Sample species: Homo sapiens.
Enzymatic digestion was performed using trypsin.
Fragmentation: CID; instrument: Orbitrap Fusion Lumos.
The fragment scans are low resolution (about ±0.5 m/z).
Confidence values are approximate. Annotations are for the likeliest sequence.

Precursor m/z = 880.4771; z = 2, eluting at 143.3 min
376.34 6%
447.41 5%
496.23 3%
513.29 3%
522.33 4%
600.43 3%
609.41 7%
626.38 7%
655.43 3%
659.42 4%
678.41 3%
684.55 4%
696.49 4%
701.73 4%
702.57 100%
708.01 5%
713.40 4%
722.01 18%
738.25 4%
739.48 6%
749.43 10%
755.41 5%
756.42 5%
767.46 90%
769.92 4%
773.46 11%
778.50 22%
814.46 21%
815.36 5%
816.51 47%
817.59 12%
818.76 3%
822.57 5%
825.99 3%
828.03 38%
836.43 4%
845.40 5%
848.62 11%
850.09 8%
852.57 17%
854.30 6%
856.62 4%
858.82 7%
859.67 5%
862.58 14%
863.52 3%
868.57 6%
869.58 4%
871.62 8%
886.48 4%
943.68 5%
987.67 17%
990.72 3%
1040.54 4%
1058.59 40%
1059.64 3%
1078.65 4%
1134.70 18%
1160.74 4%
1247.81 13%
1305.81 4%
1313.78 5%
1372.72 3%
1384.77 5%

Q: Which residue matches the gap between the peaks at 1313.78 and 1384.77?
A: The residue matching the gap of 70.99 is alanine (A), residue mass 71.04.

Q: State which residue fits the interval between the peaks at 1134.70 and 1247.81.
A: A gap of 113.11 fits leucine or isoleucine (L/I), residue mass 113.08.

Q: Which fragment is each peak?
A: {"376.34": "y1 +K(tmt)", "447.41": "y2 +A", "702.57": "y5 +PGT", "817.59": "y6 +D", "987.67": "y8 +LG", "1134.70": "y9 +M(ox)", "1247.81": "y10 +L", "513.29": "b5", "626.38": "b6 +L", "773.46": "b7 +M(ox)", "886.48": "b8 +L", "943.68": "b9 +G", "1058.59": "b10 +D", "1313.78": "b13 +PGT", "1384.77": "b14 +A", "684.55": "y5-H2O", "856.62": "y7-H2O", "496.23": "b5-NH3", "609.41": "b6-NH3", "755.41": "b7-H2O", "756.42": "b7-NH3", "868.57": "b8-H2O", "1040.54": "b10-H2O", "871.62": "prec-H2O++", "818.76": "y6 iso1", "1059.64": "b10 iso1"}

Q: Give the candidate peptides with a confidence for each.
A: {"GDINLLM(ox)LGDPGTAK(tmt)": 0.99}

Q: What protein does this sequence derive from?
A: DNA replication licensing factor MCM5 (MCM5, P33992), residues 373 to 387.

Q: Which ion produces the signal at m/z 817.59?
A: That's y6 at m/z 817.59, in other words the last 6 residues (DPGTAK), charge 1+.

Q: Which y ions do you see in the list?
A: y1, y2, y5, y6, y8, y9 and y10.

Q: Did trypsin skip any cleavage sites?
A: None.